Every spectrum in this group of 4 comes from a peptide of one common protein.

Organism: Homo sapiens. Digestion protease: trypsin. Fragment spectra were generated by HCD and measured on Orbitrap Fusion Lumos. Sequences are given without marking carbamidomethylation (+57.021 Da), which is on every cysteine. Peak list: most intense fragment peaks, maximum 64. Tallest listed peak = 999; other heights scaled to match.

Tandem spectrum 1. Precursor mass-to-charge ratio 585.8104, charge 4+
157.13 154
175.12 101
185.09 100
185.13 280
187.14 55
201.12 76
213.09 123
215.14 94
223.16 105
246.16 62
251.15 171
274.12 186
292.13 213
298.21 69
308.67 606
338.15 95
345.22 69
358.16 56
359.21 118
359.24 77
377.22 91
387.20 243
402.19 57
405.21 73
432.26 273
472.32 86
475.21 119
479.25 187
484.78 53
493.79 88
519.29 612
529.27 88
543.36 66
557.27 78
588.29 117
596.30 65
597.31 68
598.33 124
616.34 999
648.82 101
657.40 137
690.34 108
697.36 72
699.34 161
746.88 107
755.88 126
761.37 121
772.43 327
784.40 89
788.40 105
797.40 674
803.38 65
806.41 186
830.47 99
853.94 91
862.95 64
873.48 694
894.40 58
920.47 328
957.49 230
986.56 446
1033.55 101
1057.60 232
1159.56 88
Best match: AEHHITNLGWHTLTLPSSGLR 99%
Interpreted peaks: y1 = 175.12; int. PS = 185.09; int. IT-CO = 187.14; int. IT = 215.14; int. HI-CO = 223.16; int. HI = 251.15; y6(2+) = 308.67; b3 = 338.15; y3 = 345.22; b7(2+) = 402.19; y4 = 432.26; b4 = 475.21; y5 = 519.29; b5 = 588.29; y6-H2O = 598.33; y6 = 616.34; b11(2+) = 648.82; b12-H2O(2+) = 690.34; b12(2+) = 699.34; b13-H2O(2+) = 746.88; b13(2+) = 755.88; b14-H2O(2+) = 797.40; b7 = 803.38; b14(2+) = 806.41; y8 = 830.47; b15-H2O(2+) = 853.94; b15(2+) = 862.95; b10 = 1159.56

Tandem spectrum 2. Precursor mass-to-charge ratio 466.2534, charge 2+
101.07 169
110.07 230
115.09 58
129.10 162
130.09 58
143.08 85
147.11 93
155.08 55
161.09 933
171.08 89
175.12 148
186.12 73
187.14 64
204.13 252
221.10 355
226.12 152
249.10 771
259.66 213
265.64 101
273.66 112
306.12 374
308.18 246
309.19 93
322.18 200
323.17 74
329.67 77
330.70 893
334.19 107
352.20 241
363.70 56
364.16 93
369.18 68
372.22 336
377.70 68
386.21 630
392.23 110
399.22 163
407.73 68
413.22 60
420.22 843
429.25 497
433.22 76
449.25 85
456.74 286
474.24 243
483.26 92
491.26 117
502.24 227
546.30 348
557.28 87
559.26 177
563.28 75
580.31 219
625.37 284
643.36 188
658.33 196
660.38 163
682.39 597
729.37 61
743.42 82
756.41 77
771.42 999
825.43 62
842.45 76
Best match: ITHPPPQAA 98%
Interpreted peaks: Q immonium = 101.07; H immonium = 110.07; y2-H2O = 143.08; y2 = 161.09; a2 = 187.14; b5(2+) = 273.66; b6(2+) = 322.18; int. PPQ = 323.17; b3-H2O = 334.19; b3 = 352.20; y4-NH3 = 369.18; b7-NH3(2+) = 377.70; b7(2+) = 386.21; b8-NH3(2+) = 413.22; int. PPPQ = 420.22; int. THPP = 433.22; b4 = 449.25; y5 = 483.26; int. PPPQA = 491.26; b5 = 546.30; y6-NH3 = 563.28; y6 = 580.31; b6 = 643.36; a7 = 743.42; b7 = 771.42; b8-NH3 = 825.43; b8 = 842.45

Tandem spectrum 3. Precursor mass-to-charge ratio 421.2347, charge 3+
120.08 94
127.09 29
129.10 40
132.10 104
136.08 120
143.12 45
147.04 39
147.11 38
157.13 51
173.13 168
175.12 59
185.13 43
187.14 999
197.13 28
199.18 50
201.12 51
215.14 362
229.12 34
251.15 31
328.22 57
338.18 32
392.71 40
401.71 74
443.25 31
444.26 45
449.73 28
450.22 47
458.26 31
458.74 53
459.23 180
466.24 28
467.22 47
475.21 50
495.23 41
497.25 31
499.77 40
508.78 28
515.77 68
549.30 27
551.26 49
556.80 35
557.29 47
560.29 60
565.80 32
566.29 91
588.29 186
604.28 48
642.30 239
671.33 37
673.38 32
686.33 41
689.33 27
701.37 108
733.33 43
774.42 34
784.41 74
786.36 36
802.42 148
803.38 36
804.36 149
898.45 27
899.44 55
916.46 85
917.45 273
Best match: TLLAEHHITNL 98%
Interpreted peaks: y1 = 132.10; int. LA-CO = 157.13; int. LA = 185.13; a2 = 187.14; b2-H2O = 197.13; b2 = 215.14; y2-NH3 = 229.12; int. HI = 251.15; b3 = 328.22; b7-H2O(2+) = 392.71; b7(2+) = 401.71; y4-NH3 = 443.25; b8(2+) = 458.26; y8-H2O(2+) = 458.74; y8-NH3(2+) = 459.23; int. HITN = 466.24; int. AEHH = 475.21; b9-H2O(2+) = 499.77; b9(2+) = 508.78; y9-NH3(2+) = 515.77; b10-H2O(2+) = 556.80; b10-NH3(2+) = 557.29; b10(2+) = 565.80; a7 = 774.42; b7-H2O = 784.41; b7 = 802.42; y8-H2O = 916.46; y8-NH3 = 917.45

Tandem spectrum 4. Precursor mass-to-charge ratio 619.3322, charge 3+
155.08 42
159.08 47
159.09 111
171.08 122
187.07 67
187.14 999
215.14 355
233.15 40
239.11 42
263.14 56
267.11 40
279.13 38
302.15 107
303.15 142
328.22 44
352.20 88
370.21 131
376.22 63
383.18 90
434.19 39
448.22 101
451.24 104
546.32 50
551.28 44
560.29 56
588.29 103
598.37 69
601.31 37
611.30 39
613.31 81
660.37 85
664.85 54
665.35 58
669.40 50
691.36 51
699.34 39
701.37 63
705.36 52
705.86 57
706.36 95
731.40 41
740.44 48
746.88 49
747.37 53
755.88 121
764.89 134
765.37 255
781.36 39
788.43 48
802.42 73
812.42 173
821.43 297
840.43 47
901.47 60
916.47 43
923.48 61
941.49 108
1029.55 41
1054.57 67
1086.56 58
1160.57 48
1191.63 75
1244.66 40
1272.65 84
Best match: TLLAEHHITNLGWHTL 99%
Interpreted peaks: W immonium = 159.09; a2 = 187.14; b2 = 215.14; y2 = 233.15; int. HT = 239.11; int. EH = 267.11; b3 = 328.22; y3-H2O = 352.20; y3 = 370.21; y5 = 613.31; y11(2+) = 664.85; y11(2+)+i = 665.35; y13-H2O(2+) = 755.88; y13(2+) = 764.89; b7 = 802.42; b14(2+) = 812.42; y14(2+) = 821.43; y7 = 840.43; y8-H2O = 923.48; y8 = 941.49; y9 = 1054.57; y10 = 1191.63

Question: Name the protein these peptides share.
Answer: Inhibin beta E chain (INHBE, P58166).

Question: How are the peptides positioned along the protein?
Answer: ITHPPPQAA (63-71), TLLAEHHITNL (156-166), TLLAEHHITNLGWHTL (156-171), AEHHITNLGWHTLTLPSSGLR (159-179).

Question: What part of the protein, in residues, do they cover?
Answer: Covered: 33 of 350 residues = 9%.